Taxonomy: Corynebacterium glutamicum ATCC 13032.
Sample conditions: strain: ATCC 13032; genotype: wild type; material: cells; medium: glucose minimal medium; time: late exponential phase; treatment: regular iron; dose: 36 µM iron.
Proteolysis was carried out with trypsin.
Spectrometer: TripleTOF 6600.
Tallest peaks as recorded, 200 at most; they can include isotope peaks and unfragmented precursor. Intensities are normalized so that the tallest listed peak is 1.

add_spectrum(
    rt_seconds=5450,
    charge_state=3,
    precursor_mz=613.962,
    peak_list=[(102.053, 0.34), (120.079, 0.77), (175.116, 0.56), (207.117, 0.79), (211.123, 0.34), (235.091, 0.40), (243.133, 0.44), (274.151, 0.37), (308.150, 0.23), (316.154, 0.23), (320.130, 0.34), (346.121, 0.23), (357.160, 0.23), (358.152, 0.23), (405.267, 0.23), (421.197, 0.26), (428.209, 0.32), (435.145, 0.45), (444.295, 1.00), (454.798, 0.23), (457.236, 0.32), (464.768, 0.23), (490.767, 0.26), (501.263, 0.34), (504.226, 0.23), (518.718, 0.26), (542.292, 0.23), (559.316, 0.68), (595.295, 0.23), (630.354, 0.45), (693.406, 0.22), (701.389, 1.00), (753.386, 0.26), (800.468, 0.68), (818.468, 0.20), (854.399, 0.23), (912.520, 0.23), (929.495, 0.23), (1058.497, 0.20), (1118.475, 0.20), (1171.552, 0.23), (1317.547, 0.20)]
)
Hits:
#1 SFDGFDLEEVAADLGVR 0.90
Theoretical neutral mass: 1838.8687 Da
Intensity explained: 51%
From protein: Phosphate acetyltransferase (cgR_2656, A0AB72VE67)
Location: 16-32
Fragment ions: E immonium (102.053), F immonium (120.079), y1 (175.116), a2 (207.117), int(LE) (243.133), int(DGFD) (435.145), y4 (444.295), y5-NH3 (542.292), y5 (559.316), y6 (630.354), y7 (701.389), y8 (800.468), y9 (929.495)